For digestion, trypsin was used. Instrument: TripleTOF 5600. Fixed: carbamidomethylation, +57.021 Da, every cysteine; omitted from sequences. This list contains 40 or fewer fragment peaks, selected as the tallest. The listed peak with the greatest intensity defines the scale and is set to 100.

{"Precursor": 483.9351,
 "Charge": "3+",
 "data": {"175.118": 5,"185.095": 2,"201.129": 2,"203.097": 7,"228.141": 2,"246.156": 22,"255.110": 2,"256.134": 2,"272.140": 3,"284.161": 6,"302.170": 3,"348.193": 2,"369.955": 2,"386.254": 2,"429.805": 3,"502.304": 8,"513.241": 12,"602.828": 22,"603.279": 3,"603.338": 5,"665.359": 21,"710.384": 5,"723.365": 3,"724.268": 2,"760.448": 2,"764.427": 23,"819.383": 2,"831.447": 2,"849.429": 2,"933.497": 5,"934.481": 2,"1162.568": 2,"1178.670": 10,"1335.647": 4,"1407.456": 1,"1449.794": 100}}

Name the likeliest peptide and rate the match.
RDPSGPLPLRDAR
Certainty: 99%

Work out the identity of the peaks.
175.118: y1
185.095: b3²⁺
246.156: y2
255.110: b2-NH3
272.140: b2
513.241: b5
602.828: b11²⁺
710.384: y6-NH3
723.365: b7
933.497: b9
1178.670: y11
1449.794: precursor

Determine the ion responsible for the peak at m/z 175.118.
m/z 175.118 is assigned as y1, that is, the last residue (R), charge 1+.

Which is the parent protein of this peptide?
alpha-mannosidase (MAN2C1, A0A8D1EYP5), residues 1035 to 1047.